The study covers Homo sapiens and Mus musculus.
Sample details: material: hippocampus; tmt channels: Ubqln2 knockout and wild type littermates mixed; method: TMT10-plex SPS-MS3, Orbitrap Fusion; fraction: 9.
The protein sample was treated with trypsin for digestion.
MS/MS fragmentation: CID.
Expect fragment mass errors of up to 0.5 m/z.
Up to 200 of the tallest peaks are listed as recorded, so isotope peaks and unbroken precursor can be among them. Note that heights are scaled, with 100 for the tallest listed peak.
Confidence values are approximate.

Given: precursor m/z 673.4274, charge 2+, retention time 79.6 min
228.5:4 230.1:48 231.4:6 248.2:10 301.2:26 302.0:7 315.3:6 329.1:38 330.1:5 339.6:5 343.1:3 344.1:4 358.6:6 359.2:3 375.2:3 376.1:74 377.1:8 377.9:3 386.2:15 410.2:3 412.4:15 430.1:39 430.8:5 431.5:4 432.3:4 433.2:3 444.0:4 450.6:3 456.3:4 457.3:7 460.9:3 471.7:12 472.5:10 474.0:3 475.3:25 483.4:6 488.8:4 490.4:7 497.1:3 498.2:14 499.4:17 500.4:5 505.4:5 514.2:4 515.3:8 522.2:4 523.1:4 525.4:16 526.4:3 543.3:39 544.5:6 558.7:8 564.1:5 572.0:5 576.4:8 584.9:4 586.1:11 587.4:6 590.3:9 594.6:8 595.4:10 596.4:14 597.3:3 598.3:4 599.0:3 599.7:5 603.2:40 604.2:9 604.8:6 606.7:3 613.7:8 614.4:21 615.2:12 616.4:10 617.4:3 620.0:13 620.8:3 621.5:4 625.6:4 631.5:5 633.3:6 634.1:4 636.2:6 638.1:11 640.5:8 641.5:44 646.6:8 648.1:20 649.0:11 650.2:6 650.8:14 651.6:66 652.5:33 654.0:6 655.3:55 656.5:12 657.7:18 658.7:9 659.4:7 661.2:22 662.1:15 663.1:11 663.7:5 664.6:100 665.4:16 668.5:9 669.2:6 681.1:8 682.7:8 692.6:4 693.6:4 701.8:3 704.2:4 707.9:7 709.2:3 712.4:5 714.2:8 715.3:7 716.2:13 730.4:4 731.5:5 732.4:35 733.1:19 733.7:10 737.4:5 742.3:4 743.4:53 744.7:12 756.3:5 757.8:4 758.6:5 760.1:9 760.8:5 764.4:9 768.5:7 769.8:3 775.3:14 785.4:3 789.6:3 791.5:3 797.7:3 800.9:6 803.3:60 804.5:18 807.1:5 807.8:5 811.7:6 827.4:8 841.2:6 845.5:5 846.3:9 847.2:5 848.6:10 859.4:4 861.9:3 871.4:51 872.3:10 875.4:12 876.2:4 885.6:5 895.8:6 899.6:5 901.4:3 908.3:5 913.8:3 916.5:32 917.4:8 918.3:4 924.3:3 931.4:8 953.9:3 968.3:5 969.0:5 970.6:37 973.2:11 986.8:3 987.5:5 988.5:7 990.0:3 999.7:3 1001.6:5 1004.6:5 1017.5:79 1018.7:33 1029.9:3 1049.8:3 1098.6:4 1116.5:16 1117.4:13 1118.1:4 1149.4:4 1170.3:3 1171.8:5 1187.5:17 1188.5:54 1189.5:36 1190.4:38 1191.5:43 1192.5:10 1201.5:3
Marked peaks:
| m/z | ion |
|---|---|
| 376.1 | y1 +K(+229.16) |
| 475.3 | y2 +V |
| 603.2 | y3 +Q |
| 732.4 | y4 +E |
| 803.3 | y5 +A |
| 916.5 | y6 +I |
| 1017.5 | y7 +T |
| 329.1 | b1 +(+229.16)-V |
| 430.1 | b2 +T |
| 543.3 | b3 +I |
| 614.4 | b4 +A |
| 743.4 | b5 +E |
| 871.4 | b6 +Q |
| 970.6 | b7 +V |
| 457.3 | y2-H2O |
| 525.4 | b3-H2O |
| 596.4 | b4-H2O |
| 301.2 | a1 |
| 515.3 | a3 |
| 664.6 | p-H2O 2+ |
| 377.1 | y1 isotope |
| 526.4 | b3-H2O isotope |
| 544.5 | b3 isotope |
| 597.3 | b4-H2O isotope |
| 604.2 | y3 isotope |
| 804.5 | y5 isotope |
| 872.3 | b6 isotope |
| 917.4 | y6 isotope |
| 1018.7 | y7 isotope |
Ranking:
  (+229.16)-VTIAEQVK(+229.16) [almost certain, 99%]
Modifications: a TMT 6/10/11-plex tag on the N-terminus and a TMT 6/10/11-plex tag on K8
Elemental formula: C55[13C]8H110N12[15N]2O17
Calculated mass: 1344.8382 Da
Precursor error: +1.5 ppm
Matched intensity: 37%
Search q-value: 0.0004
Residues whose order the peaks leave open: none